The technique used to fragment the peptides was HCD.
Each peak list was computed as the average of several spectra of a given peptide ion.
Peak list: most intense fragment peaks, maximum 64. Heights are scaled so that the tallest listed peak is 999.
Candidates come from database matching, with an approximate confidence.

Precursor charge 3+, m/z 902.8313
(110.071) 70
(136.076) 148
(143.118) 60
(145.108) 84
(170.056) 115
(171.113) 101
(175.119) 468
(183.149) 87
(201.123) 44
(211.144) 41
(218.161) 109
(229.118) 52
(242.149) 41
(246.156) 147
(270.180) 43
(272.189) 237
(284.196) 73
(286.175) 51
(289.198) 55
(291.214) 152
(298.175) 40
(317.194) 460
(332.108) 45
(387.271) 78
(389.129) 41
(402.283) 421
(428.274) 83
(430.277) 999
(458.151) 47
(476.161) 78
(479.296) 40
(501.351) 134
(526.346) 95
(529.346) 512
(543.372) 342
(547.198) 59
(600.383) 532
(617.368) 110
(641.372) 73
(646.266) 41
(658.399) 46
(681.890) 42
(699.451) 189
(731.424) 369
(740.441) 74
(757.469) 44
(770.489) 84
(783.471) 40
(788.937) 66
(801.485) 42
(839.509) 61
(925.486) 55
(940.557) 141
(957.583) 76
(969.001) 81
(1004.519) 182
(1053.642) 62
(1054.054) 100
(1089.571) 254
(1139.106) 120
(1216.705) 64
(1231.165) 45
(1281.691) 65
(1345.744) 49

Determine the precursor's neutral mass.
Subtract 1.00728 from the m/z and multiply the result by 3: 2705.472 Da.

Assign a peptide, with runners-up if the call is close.
1. [iTRAQ4plex]-TALVAVASGSEDVEYITVVDVLRR, 0.99

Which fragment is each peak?
mz,ion
430.277,b3
600.383,b5
529.346,b4
175.119,y1
317.194,b2
402.283,a3
731.424,y12²⁺
543.372,y4
1089.571,y20²⁺
272.189,y4²⁺
699.451,b6
1004.519,y18²⁺
136.076,Imm-Y
246.156,b1
940.557,y8-NH3
501.351,a4
1139.106,y21²⁺
617.368,y10²⁺
218.161,a1
171.113,internal VA
1054.054,y19²⁺
526.346,y4-NH3
770.489,b7
145.108,intact tag
969.001,y17²⁺
957.583,y8
740.441,y6-NH3
284.196,internal ALV
641.372,y5-NH3
788.937,y13²⁺
1216.705,y10-NH3
1053.642,y9-NH3
839.509,b8-H2O
143.118,internal VA-CO
289.198,a2
925.486,y16²⁺
229.118,internal VE
1345.744,y11-NH3
658.399,y5
332.108,internal SED
1231.165,y23²⁺
201.123,internal TV
757.469,y6
270.180,internal VAV
681.890,y11²⁺
389.129,internal GSED
242.149,internal AVA
479.296,y8²⁺

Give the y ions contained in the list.
y1, y4, y5, y6, y8, y10, y11, y12, y13, y16, y17, y18, y19, y20, y21 and y23.

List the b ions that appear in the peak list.
b1, b2, b3, b4, b5, b6 and b7.

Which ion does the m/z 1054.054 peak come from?
m/z 1054.054 represents y19²⁺, namely the last 19 residues (VASGSEDVEYITVVDVLRR), charge 2+.